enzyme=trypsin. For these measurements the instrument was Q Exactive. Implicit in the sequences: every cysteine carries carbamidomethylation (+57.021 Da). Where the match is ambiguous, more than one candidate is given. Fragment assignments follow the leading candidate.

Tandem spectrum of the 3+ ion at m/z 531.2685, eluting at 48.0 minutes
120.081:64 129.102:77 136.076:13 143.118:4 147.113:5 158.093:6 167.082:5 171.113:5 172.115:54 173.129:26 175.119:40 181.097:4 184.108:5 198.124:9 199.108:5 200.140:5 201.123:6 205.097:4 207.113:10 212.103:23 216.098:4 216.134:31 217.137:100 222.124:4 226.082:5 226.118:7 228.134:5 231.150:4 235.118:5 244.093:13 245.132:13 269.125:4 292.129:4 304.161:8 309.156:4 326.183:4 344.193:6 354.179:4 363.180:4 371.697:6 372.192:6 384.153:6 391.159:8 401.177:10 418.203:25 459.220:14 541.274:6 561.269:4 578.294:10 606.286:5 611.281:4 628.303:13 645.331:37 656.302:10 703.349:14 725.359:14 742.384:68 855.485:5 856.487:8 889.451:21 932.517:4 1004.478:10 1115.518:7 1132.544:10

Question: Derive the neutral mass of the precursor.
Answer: The expression (m/z − 1.00728) × 3 evaluates to 1590.784 Da.

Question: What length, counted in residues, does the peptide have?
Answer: The peptide has 13 residues.

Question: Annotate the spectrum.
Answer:
imm F	120.081
y1-NH3	158.093
internal-IS-CO	173.129
y1	175.119
internal-PN-CO	184.108
internal-SK-H2O	198.124
internal-NI-CO	200.140
internal-IS	201.123
internal-PN	212.103
internal-QD-CO	216.098
internal-SK	216.134
a2	217.137
internal-NI	228.134
internal-QD	244.093
b2	245.132
y2	304.161
internal-SKQ-H2O	326.183
internal-SKQ	344.193
y6-NH3^2	363.180
y6^2	371.697
internal-QDF	391.159
y3-NH3	401.177
y3	418.203
internal-SKQD	459.220
y5-NH3	628.303
y5	645.331
b6	703.349
y6-NH3	725.359
y6	742.384
y7	889.451
y8	1004.478
y9-NH3	1115.518
y9	1132.544

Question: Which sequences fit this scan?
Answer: MISKQDFPNINER (confidence 99%)

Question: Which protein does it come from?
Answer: Chemotaxis protein CheY (cheY, F7IVK6), residues 1 to 13.

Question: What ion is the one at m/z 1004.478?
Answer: That's y8 at m/z 1004.478, in other words the last 8 residues (DFPNINER), charge 1+.

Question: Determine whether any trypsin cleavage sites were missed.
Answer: Yes, 1: after K4.